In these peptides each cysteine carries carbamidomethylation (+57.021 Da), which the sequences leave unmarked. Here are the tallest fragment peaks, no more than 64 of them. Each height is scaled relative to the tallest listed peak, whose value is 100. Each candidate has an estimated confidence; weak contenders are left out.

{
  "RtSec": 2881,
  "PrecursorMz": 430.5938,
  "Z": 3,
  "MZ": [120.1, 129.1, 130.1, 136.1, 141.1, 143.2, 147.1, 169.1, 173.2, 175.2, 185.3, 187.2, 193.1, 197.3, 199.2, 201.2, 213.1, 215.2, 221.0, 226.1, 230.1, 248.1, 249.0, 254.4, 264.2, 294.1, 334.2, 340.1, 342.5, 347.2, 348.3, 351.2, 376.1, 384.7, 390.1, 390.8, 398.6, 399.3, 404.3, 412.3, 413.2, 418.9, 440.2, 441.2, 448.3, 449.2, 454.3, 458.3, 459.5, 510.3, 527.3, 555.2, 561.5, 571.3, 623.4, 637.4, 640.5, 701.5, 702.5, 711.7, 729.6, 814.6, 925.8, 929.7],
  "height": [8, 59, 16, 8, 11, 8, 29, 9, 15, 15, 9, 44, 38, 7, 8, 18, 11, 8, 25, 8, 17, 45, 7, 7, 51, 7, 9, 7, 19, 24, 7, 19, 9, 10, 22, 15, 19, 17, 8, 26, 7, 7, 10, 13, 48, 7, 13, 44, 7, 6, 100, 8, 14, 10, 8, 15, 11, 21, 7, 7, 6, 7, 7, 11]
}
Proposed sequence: KTLDLGTLTVTK
Estimated probability: 99%
Modified residues: none | Formula: C57H104N14O19 | Theoretical neutral mass: 1288.7602 Da | Intensity explained: 30% | Bonds covered: 7 of 11 | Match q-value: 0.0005 | Neutral mass: 1288.760 Da
Peaks accounted for: y1-H2O 129.1; y1 147.1; b2-NH3 213.1; b2 or y2-H2O 230.1; y2 248.1; y3 347.2; b4-H2O 440.2; b4-NH3 441.2; y4 448.3; y4 isotope 449.2; b4 458.3; y5 561.5; b5 571.3

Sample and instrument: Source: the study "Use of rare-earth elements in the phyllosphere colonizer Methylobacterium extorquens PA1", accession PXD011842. Sampled organism(s): Methylorubrum extorquens PA1. Recorded for this sample: strain: PA1; material: bacterial cells; setting: in planta (Arabidopsis thaliana phyllosphere). Enzymatic digestion was performed using trypsin. Instrument used: Orbitrap Fusion. Fragmentation used: HCD. The fragment scans are low resolution (about ±0.5 m/z).